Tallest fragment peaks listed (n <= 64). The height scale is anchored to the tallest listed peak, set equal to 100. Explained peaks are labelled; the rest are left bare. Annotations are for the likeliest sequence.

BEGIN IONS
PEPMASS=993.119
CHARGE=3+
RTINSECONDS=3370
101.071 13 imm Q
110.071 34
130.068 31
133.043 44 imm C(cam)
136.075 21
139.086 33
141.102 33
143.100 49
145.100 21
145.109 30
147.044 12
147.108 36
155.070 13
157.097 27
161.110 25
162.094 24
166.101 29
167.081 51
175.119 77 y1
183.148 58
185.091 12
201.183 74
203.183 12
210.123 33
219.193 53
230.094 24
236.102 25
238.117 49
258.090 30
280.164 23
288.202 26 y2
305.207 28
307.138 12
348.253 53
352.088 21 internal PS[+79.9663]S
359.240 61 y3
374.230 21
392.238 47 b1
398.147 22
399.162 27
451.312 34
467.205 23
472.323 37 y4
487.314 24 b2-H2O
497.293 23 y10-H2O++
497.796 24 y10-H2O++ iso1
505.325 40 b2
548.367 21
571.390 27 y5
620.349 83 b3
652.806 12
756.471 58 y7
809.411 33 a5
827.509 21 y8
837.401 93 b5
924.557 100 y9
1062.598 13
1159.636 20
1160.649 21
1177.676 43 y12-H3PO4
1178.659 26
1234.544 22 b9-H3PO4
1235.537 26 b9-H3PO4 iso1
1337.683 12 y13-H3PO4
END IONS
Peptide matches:
- [+304.2054]-SIN[+0.9840]GC[+57.0215]PC[+57.0215]AS[+79.9663]PIC[+57.0215]PS[+79.9663]SPAGQVLALR (90%)
Monoisotopic mass: 2976.3253 Da; Matched intensity: 44%; Backbone bonds with an ion: 12 of 23; Organism: Drosophila melanogaster; Order not shown by the fragments: G4-C5, P6-S15, G18-Q19

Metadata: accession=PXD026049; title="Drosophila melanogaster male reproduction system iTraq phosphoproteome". Source species: Drosophila melanogaster. Conditions of this sample: material: male reproductive system (testis, accessory gland, ejaculatory duct, ejaculatory bulb); extract: TiO2 phosphopeptide enrichment; mixed conditions: Wolbachia wMel-infected and uninfected males, 3 replicates each. The digesting enzyme was trypsin. Data were collected with HCD fragmentation on Q Exactive HF.